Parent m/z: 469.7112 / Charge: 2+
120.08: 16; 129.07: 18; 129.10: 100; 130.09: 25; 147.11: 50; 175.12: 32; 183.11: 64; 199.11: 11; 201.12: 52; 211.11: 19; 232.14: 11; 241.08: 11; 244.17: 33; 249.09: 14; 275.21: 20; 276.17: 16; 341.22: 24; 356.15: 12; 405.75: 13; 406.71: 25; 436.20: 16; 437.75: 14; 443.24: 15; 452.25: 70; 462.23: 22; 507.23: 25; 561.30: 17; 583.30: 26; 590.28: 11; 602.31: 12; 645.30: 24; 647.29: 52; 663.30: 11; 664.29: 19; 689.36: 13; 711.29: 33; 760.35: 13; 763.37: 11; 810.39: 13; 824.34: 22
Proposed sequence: GAVGM(ox)AGM(ox)GR
Estimated probability: 90%
Intensity explained: 21%; Backbone bonds with an ion: 6 of 9; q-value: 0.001; Precursor neutral mass: 937.408 Da
Ion assignments:
120.08: 16 = ?; 129.07: 18 = b2; 129.10: 100 = ?; 130.09: 25 = ?; 147.11: 50 = ?; 175.12: 32 = y1; 183.11: 64 = ?; 199.11: 11 = ?; 201.12: 52 = ?; 211.11: 19 = ?; 232.14: 11 = y2; 241.08: 11 = ?; 244.17: 33 = ?; 249.09: 14 = ?; 275.21: 20 = ?; 276.17: 16 = ?; 341.22: 24 = ?; 356.15: 12 = y7++; 405.75: 13 = ?; 406.71: 25 = ?; 436.20: 16 = y4; 437.75: 14 = ?; 443.24: 15 = y5-CH4SO; 452.25: 70 = ?; 462.23: 22 = ?; 507.23: 25 = y5; 561.30: 17 = ?; 583.30: 26 = ?; 590.28: 11 = ?; 602.31: 12 = ?; 645.30: 24 = ?; 647.29: 52 = y7-CH4SO; 663.30: 11 = ?; 664.29: 19 = ?; 689.36: 13 = ?; 711.29: 33 = y7; 760.35: 13 = ?; 763.37: 11 = ?; 810.39: 13 = ?; 824.34: 22 = ?

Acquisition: Sample from Arabidopsis thaliana. The proteins had been digested by trypsin. MS2 spectra: HCD, acquired on Orbitrap Exploris 480.